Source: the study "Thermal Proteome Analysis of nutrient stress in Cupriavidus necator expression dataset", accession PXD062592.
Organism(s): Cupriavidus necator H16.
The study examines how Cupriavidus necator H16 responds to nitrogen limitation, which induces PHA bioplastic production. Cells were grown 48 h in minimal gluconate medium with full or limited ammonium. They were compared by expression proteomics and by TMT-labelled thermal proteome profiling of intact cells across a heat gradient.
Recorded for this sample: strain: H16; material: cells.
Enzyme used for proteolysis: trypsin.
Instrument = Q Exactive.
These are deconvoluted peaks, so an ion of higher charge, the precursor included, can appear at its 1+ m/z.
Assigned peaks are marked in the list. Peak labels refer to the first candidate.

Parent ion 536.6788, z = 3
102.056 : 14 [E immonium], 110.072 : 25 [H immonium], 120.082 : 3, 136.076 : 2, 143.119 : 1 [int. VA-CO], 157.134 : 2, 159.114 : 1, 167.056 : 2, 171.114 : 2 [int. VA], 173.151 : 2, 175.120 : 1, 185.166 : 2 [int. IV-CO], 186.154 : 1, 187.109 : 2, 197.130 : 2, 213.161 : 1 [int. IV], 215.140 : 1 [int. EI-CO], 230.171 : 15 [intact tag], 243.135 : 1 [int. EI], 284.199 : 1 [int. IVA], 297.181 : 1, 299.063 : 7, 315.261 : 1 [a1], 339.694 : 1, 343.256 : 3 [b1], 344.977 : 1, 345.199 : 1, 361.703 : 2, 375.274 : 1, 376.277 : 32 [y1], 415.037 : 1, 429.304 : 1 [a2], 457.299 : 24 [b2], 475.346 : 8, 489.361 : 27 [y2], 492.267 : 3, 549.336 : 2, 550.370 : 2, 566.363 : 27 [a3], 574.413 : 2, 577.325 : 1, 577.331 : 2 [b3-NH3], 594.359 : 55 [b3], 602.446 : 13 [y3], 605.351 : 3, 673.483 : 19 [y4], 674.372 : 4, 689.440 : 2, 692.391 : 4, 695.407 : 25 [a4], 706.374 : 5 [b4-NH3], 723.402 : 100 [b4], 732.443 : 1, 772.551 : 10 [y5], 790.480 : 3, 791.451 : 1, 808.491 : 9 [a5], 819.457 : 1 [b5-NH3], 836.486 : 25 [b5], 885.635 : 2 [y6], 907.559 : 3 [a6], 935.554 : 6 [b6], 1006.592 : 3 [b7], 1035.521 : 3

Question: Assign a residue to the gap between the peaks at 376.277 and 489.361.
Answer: The residue matching the gap of 113.084 is leucine or isoleucine (L/I), residue mass 113.084.

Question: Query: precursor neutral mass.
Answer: It comes to 1607.015 Da, via (m/z − 1.00728) × 3.

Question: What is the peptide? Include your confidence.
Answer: (tmt)-LNHEIVAILK(tmt) (firm, 99%)

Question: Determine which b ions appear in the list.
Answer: b1, b2, b3, b4, b5, b6 and b7.

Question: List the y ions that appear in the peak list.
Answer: y1, y2, y3, y4, y5 and y6.

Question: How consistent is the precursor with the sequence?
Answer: The mass error is -1.9 ppm, as the calculated m/z is 536.6798.

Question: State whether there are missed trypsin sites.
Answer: None were missed.